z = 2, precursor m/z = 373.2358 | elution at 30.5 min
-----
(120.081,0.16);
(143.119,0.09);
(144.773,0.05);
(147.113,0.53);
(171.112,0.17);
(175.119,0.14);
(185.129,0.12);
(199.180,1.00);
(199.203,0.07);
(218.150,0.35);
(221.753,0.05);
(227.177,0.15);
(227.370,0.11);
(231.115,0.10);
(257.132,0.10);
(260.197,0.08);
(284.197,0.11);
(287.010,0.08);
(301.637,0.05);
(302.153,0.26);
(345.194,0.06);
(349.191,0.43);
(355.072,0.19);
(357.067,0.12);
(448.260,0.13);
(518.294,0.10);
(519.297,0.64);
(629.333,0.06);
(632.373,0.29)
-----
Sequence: IIAVMAK [high]
Mods: none
Theoretical neutral mass: 744.4568 Da
Precursor error: +0.4 ppm
Explained intensity: 71%
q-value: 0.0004
Taxon: Homo sapiens
Measured neutral mass: 744.457 Da
Stretches of unproven order: none
Assigned peaks: 199.180 = a2 | 519.297 = y5 | 147.113 = y1 | 349.191 = y3 | 218.150 = y2 | 302.153 = int. AVM | 171.112 = int. AV | 227.177 = b2 | 448.260 = y4 | 185.129 = int. IA | 284.197 = int. IAV | 231.115 = int. VM | 143.119 = int. AV-CO

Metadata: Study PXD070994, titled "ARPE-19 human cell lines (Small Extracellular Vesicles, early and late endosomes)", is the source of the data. Sample organism: Homo sapiens. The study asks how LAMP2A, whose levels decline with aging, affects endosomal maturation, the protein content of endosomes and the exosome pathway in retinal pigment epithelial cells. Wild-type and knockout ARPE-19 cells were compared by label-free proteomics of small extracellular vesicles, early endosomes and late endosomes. For digestion, trypsin was used. The spectra were recorded on Q Exactive HF.